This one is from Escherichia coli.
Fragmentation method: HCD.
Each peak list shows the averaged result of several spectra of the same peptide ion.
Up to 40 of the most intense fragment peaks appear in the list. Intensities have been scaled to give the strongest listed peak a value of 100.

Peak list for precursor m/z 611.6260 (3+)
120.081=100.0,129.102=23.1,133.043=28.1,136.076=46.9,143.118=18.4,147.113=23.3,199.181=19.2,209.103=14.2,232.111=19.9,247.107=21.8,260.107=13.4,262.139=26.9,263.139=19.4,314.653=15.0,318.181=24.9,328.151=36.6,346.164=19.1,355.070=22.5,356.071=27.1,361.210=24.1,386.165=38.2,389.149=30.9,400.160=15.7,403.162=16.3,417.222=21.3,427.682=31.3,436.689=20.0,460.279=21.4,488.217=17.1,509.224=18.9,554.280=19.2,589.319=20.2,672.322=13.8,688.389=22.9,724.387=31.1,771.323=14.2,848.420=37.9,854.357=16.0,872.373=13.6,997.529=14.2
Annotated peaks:
mz,ion
147.113,y1
262.139,y2
361.210,y3
460.279,y4
589.319,y5
688.389,y6
848.420,y7
209.103,b2
346.164,b3
509.224,b4
771.323,b6
386.165,b6^2
872.373,b7
436.689,b7^2
129.102,y1-H2O
328.151,b3-H2O
854.357,b7-H2O
427.682,b7-H2O^2
232.111,internal C[+57.0215]V-CO
260.107,internal C[+57.0215]V
389.149,internal C[+57.0215]VE
488.217,internal C[+57.0215]VEV
120.081,Imm-F
133.043,Imm-C(cam)
136.076,Imm-Y
Proposed sequence: HAHYFDTLC[+57.0215]VEVVDK
Certainty: high
Calculated monoisotopic mass: 1831.8563 Da
Cleavages seen: 12 of 14
Order not shown by the fragments: H1-A2, F5-D6